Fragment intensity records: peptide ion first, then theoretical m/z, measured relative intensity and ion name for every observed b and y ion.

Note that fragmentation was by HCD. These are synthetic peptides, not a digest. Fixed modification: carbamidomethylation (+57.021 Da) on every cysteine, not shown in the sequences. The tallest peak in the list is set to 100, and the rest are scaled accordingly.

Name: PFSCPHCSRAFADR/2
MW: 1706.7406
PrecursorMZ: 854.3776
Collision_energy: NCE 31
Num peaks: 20
175.119 100 y1
245.128 9 b2
290.146 2 y2
332.160 7 b3
361.183 3 y3
492.191 7 b4
508.251 4 y4
579.289 7 y5
608.786 14 y10^2
674.290 4 b11^2
688.801 3 y11^2
709.808 3 b12^2
726.303 3 b6
732.317 10 y12^2
767.322 10 b13^2
805.851 4 y13^2
886.333 3 b7
1129.467 4 b9
1216.564 3 y10
1533.636 52 b13

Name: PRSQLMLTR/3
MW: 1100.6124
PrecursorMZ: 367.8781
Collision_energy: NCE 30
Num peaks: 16
171.100 1 b3^2
175.119 41 y1
195.129 1 y3^2
235.130 16 b4^2
254.161 12 b2
260.649 1 y4^2
276.167 33 y2
291.672 4 b5^2
341.193 10 b3
389.251 100 y3
469.252 83 b4
502.787 4 y8^2
520.291 72 y4
582.336 43 b5
633.375 9 y5
713.376 5 b6

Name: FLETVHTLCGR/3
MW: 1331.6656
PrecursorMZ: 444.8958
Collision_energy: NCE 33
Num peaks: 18
175.119 10 y1
232.140 6 y2
261.160 12 b2
372.185 73 y6^2
390.202 1 b3
392.171 22 y3
421.719 14 y7^2
472.243 16 y8^2
491.250 1 b4
505.255 37 y4
536.764 25 y9^2
551.273 1 b9^2
593.306 18 y10^2
606.303 100 y5
743.362 65 y6
842.430 12 y7
943.478 9 y8
1072.520 2 y9

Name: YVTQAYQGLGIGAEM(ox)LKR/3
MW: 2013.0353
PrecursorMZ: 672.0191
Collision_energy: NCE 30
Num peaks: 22
175.119 25 y1
263.139 64 b2
303.214 4 y2
364.187 13 b3
382.210 6 y6^2
410.721 12 y7^2
467.263 4 y8^2
495.774 13 y9^2
552.316 9 y10^2
563.282 7 b5
580.826 20 y11^2
726.387 54 y13^2
761.906 80 y14^2
763.413 17 y6
820.435 64 y7
825.935 21 y15^2
876.459 100 y16^2
925.993 10 y17^2
933.519 9 y8
990.540 40 y9
1160.646 27 y11
1288.704 7 y12

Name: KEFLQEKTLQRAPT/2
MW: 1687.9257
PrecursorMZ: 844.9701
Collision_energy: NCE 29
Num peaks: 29
217.118 33 y2
258.145 14 b2
288.155 8 y3
405.213 25 b3
444.257 31 y4
518.297 21 b4
572.315 26 y5
586.325 9 y10^2
642.867 12 y11^2
646.356 16 b5
685.399 36 y6
701.396 43 b11^2
716.401 99 y12^2
736.915 100 b12^2
775.398 26 b6
780.923 50 y13^2
785.441 19 b13^2
786.447 83 y7
903.493 23 b7
914.542 65 y8
1004.541 11 b8
1043.584 65 y9
1117.625 9 b9
1171.643 75 y10
1245.684 10 b10
1284.727 32 y11
1431.795 18 y12
1472.822 8 b12
1560.838 10 y13

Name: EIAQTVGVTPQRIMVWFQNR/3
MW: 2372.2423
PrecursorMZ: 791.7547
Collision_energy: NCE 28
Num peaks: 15
175.119 12 y1
243.134 21 b2
442.230 3 b4
642.346 3 b6
699.367 3 b7
737.890 17 y11^2
750.368 3 y5
788.414 28 y12^2
837.948 11 y13^2
866.459 100 y14^2
915.993 38 y15^2
966.517 55 y16^2
980.477 8 y7
1030.547 16 y17^2
1066.065 32 y18^2

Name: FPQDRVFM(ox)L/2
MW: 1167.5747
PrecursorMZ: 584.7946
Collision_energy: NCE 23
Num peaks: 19
132.102 2 y1
245.128 9 b2
279.137 13 y2
372.195 1 b6^2
373.187 2 b3
426.206 6 y3
462.734 7 y7^2
488.214 3 b4
511.260 100 y8^2
519.247 49 b8^2
525.274 1 y4
644.315 3 b5
681.375 3 y5
743.383 9 b6
796.402 9 y6
890.452 15 b7
924.461 25 y7
1021.514 7 y8
1037.487 1 b8